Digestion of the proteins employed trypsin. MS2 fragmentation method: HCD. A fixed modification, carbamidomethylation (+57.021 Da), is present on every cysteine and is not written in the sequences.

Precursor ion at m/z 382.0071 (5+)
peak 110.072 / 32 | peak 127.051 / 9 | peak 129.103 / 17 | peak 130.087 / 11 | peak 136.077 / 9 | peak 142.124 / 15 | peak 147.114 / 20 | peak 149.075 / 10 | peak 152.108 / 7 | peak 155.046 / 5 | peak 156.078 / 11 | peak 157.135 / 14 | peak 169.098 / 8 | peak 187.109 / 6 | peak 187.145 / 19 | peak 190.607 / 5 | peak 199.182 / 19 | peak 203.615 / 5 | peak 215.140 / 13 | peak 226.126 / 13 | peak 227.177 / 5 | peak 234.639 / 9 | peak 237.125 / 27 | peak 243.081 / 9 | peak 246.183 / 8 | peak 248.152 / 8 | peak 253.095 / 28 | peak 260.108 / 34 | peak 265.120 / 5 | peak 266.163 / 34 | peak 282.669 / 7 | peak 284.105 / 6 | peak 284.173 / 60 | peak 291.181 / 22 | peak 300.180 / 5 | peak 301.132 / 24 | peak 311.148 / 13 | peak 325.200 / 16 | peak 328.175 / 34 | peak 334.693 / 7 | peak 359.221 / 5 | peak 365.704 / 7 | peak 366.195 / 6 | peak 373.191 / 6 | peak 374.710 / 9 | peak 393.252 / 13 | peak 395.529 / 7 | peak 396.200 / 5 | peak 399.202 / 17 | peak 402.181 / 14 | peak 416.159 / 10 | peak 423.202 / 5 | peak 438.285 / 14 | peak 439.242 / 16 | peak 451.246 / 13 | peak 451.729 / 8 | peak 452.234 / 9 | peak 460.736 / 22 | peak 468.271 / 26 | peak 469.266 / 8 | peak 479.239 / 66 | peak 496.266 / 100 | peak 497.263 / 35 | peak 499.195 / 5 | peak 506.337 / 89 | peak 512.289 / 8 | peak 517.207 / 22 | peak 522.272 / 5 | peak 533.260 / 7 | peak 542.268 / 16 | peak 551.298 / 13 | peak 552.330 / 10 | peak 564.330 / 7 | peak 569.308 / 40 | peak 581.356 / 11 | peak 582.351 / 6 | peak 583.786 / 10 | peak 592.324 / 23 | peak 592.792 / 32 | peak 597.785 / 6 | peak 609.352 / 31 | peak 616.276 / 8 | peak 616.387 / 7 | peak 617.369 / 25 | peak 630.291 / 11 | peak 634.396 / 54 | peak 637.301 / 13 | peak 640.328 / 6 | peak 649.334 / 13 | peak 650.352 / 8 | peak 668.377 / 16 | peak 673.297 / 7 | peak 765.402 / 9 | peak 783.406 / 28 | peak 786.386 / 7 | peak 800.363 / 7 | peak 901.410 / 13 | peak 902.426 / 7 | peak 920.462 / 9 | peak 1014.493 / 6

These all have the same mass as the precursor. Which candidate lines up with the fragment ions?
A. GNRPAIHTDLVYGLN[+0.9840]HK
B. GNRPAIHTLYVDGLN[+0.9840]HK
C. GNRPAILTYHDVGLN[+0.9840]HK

The answer is C. Totals of matched b and y ions: 9 for A, 10 for B and 17 for C.

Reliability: near certain
Peak assignments: 110.072 immonium H; 129.103 y1-H2O; 130.087 y1-NH3; 136.077 immonium Y; 147.114 y1; 155.046 b2-NH3; 156.078 b3-NH3^2+; 169.098 int. PA; 187.145 int. LT-CO; 199.182 int. IL-CO; 215.140 int. LT; 227.177 int. IL; 237.125 int. TY-CO; 253.095 int. HD; 265.120 int. TY; 266.163 y2-H2O; 284.173 y2; 300.180 a3; 301.132 int. YH; 311.148 b3-NH3; 325.200 int. RPA; 328.175 b3; 334.693 y6^2+; 395.529 y10^3+; 399.202 y3; 402.181 int. TYH; 416.159 int. YHD; 423.202 int. GLN[+0.9840]H; 438.285 int. RPAI; 439.242 int. NRPA; 451.729 y8-H2O^2+; 452.234 y8-H2O^2+ 13C; 460.736 y8^2+; 468.271 a5; 479.239 b5-NH3; 496.266 b5; 512.289 y4; 517.207 int. TYHD; 533.260 y9-H2O^2+; 542.268 y9^2+; 569.308 y5; 581.356 a6; 583.786 y10-H2O^2+; 592.324 b6-NH3; 592.792 y10^2+; 609.352 b6; 640.328 y11-H2O^2+; 649.334 y11^2+; 668.377 y6; 783.406 y7; 920.462 y8